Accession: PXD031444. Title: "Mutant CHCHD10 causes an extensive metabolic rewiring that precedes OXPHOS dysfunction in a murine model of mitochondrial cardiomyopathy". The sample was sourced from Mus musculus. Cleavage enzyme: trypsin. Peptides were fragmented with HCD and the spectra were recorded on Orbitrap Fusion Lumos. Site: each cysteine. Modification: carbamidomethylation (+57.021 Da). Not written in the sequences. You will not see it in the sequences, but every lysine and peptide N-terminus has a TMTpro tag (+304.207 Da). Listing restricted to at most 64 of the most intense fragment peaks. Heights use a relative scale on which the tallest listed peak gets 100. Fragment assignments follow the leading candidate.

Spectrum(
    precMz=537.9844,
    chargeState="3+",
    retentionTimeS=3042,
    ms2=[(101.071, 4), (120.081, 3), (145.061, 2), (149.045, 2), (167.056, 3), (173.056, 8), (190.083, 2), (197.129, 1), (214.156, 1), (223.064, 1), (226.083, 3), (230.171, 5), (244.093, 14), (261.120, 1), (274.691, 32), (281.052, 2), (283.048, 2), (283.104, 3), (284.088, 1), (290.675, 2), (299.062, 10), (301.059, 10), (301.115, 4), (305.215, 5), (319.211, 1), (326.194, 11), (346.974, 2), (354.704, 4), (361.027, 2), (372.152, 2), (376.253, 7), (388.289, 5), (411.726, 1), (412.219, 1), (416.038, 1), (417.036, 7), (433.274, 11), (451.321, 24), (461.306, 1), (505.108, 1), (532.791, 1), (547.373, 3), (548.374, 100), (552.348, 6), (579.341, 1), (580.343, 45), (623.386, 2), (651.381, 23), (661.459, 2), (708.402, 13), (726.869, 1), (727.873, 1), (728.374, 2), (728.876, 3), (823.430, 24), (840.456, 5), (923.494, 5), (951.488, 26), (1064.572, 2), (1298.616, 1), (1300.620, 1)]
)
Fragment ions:
y1 451.321
y2 548.374
y2++ 274.691
y3 661.459
b1 376.253
b2 433.274
b3 580.343
b4 651.381
b5 708.402
b6 823.430
b7 951.488
b8 1064.572
a3 552.348
a4 623.386
a7 923.494
internal-GD-CO 145.061
internal-GD 173.056
internal-DQ 244.093
internal-GDQ 301.115
internal-AGDQ 372.152
imm Q 101.071
imm F 120.081
tag ion 305.215
Assignment: AGFAGDQIPK, probability 99%
Modifications: only the fixed ones | Theoretical neutral mass: 1610.9277 Da | Mass error: +2.3 ppm | Explained intensity: 77% | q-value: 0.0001 | Precursor neutral mass: 1610.931 Da | Order taken from the database: none